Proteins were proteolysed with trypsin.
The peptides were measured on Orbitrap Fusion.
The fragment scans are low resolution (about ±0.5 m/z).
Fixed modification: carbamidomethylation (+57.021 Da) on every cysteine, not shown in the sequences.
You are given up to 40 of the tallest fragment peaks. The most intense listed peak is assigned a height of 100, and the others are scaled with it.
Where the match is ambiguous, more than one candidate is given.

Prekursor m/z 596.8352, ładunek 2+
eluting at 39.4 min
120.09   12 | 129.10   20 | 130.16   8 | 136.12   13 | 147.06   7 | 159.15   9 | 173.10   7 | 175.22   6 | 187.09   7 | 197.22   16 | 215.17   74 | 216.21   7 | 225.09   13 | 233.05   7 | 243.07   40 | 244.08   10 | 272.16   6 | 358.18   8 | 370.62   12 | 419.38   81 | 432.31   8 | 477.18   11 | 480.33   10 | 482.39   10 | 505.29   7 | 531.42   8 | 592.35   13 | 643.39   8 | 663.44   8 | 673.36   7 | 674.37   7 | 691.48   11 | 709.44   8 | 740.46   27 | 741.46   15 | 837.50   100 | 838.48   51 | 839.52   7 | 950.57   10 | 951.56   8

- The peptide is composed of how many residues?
  Length: 10 residues.

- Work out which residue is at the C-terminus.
  Lysine, K.

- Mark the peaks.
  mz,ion
120.09,imm(F)
129.10,y1-H2O
136.12,imm(Y)
147.06,y1
215.17,a2
225.09,b2-H2O
243.07,b2
370.62,y6++
419.38,y7++
480.33,y4
643.39,y5
740.46,y6
741.46,y6 13C
837.50,y7
838.48,y7 13C
950.57,y8

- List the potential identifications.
  EIIPPYFSVK
Posterior probability: 0.99

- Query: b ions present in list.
  b2.